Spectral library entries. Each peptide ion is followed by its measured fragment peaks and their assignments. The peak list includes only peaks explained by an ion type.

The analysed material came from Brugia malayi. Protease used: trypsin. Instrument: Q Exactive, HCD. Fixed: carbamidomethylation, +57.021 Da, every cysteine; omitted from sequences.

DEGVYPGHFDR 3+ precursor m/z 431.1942
102.0549	17	E immonium
110.0712	53	H immonium
112.0868	4	R-NH3 immonium
120.0804	9	F immonium
127.0864	6	int PG-CO
129.1019	26	int GV-CO
136.0753	100	Y immonium
155.0808	5	int PG
157.0967	5	int GV
158.0919	6	y1-NH3
167.0923	6	int GH-CO
175.1183	40	y1
195.0869	16	int GH
217.0811	49	a2
245.0759	21	b2
257.1387	4	int HF-CO
285.1332	5	int HF
287.6391	20	y4++
290.1450	5	y2
292.1391	7	int PGH
302.0968	10	b3
316.1501	5	y5++
320.1593	3	int GVY
355.6703	3	y6-H2O++
364.6759	43	y6++
437.2128	19	y3
446.2071	18	y7++
524.2524	7	y9++
554.2343	4	int PGHFD
574.2730	8	y4
631.2928	22	y5
728.3445	50	y6
891.4095	5	y7
P(correct): 99%

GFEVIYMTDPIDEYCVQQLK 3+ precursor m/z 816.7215
101.0709	5	Q immonium
102.0550	14	E immonium
104.0529	8	M immonium
120.0806	63	F immonium
129.1021	11	y1-H2O
130.0861	13	y1-NH3
133.0426	10	C(cam) immonium
136.0754	68	Y immonium
147.1124	20	y1
177.1017	100	a2
183.1487	28	int PI-CO
201.1226	8	int EV-CO
205.0966	75	b2
211.1436	11	int PI
213.0864	6	int DP
213.1592	6	int VI
217.0814	8	int TD
228.1339	5	int VQ
229.1176	12	int EV
232.1104	12	int CV-CO
245.0759	15	int DE
249.1590	14	int IY-CO
257.1235	7	int QQ
260.1051	7	int CV
260.1960	14	y2
267.1152	20	int YM-CO
277.1180	7	int FE
277.1537	10	int IY
295.1103	11	int YM
324.1004	9	int YC
326.1696	21	int DPI
334.1387	56	b3
370.2437	9	y3-H2O
371.2273	12	y3-NH3
388.1634	7	int CVQ
388.2542	13	y3
405.2118	9	a4
408.1391	6	int DEY
433.2068	41	b4
455.2118	7	int PIDE
498.3016	6	y4-H2O
499.2843	10	y4-NH3
511.1846	8	int YMTD
516.3127	15	y4
518.2963	6	a5
546.2898	15	b5
615.3797	13	y5
696.8429	27	y11++
709.3516	9	b6
754.3575	7	y12++
775.4102	24	y6
870.4011	5	y14++
938.4744	15	y7
951.9333	10	y15++
1067.5151	8	y8
1182.5433	25	y9
1392.6768	13	y11
P(correct): 99%

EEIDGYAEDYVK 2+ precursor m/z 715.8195
102.0550	28	a1
129.1017	8	y1-H2O
130.0858	22	y1-NH3
136.0752	100	Y immonium
147.1126	36	y1
193.0965	10	int GY-CO
201.0863	17	int AE
201.1225	6	int ID-CO
221.0911	8	int GY
229.1177	18	int ID
231.0968	64	a2
241.0809	32	b2-H2O
245.0766	6	int ED
246.1802	19	y2
251.1014	19	int DY-CO
259.0917	73	b2
279.0966	9	int DY
286.1382	17	int IDG
316.1128	35	int AED
336.1178	21	int DGY
354.1646	16	b3-H2O
409.2430	18	y3
524.2702	23	y4
526.2117	17	b5-H2O
586.7788	5	y10++
653.3118	10	y5
724.3464	51	y6
887.4080	9	y7
944.4318	43	y8
1041.4520	7	y9-H2O
1059.4622	50	y9
1172.5358	23	y10
P(correct): 99%